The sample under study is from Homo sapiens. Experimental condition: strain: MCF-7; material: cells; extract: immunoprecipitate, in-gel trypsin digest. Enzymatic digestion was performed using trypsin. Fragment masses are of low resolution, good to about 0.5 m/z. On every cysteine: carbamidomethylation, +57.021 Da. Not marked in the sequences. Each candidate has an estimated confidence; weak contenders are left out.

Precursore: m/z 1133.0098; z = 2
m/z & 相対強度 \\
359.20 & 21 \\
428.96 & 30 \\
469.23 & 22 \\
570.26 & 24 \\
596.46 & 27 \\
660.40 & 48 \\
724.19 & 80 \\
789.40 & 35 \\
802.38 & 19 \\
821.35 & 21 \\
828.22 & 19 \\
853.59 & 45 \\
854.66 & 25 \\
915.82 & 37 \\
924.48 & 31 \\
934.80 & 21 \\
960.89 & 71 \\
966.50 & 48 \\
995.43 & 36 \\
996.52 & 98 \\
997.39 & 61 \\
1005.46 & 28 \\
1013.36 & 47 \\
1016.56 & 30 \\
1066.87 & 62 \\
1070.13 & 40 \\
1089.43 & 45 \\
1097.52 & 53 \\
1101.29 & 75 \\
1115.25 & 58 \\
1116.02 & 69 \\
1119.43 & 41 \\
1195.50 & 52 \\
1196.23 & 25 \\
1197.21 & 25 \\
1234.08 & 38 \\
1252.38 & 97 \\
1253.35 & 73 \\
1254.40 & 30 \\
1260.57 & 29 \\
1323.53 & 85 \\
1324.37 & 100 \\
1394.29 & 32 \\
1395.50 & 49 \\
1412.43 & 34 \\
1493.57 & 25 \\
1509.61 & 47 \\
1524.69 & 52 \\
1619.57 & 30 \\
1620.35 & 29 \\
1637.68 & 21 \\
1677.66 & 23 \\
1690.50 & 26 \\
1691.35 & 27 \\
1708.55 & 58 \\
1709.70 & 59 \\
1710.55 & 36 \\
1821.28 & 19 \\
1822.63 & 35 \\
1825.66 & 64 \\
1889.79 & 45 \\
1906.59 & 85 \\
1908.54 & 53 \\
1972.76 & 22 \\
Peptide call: TQDVLAQDAAGDNLEM[Oxidation]M[Oxidation]APSR [0.99]
PTMs: oxidation on M16 and oxidation on M17
Formula: C90H149N27O37S2
Intensity explained: 36%
Source protein: Centrosomal protein of 131 kDa (CEP131, Q9UPN4)
Residues: 428-448
Organism: Homo sapiens
Neutral mass: 2264.005 Da
Peak assignments:
  359.20 y3
  724.19 y6
  966.50 y8
  1195.50 y10
  1252.38 y11
  1323.53 y12
  1394.29 y13
  1509.61 y14
  1637.68 y15
  1708.55 y16
  960.89 y18 2+
  1013.36 b10
  1412.43 b14
  1906.59 b18
  1690.50 y16-H2O
  924.48 b9-H2O
  1253.35 y11 M+1
  1691.35 y16-H2O M+1
  1709.70 y16 M+1